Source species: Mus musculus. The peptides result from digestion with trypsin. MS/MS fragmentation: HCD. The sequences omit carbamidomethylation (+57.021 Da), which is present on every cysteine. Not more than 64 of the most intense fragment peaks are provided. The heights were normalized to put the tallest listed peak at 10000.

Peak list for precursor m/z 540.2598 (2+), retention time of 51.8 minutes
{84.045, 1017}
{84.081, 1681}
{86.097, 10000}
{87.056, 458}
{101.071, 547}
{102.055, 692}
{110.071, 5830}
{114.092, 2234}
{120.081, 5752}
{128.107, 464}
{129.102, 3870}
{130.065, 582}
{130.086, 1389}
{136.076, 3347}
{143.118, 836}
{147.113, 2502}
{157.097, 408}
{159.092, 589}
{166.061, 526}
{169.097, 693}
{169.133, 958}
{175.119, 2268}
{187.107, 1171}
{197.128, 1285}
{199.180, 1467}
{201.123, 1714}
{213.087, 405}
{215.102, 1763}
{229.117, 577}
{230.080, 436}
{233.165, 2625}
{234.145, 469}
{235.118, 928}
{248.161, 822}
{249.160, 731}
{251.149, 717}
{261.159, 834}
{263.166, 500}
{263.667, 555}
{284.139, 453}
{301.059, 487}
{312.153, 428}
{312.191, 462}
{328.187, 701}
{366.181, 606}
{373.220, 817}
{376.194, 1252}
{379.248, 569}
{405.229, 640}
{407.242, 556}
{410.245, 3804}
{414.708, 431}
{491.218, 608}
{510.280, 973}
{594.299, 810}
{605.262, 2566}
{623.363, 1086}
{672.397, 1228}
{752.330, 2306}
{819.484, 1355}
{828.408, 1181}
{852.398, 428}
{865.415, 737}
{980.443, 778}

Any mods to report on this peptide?
No, there is none to report.

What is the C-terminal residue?
Arginine, symbol R.

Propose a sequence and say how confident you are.
#1 VDLFNDSNR	almost certain, 99%

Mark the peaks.
175.119,y1
376.194,y3
491.218,y4
605.262,y5
752.330,y6
865.415,y7
980.443,y8
215.102,b2
328.187,b3
187.107,a2
86.097,immonium L/I
87.056,immonium N
120.081,immonium F

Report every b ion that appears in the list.
b2 and b3.

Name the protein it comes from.
C2 domain-containing protein 5 (C2cd5, Q7TPS5), residues 128 to 136.

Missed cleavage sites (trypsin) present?
Missed sites: 0.

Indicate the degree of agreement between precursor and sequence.
Using the theoretical m/z of 540.2594, one obtains an error of +0.7 ppm.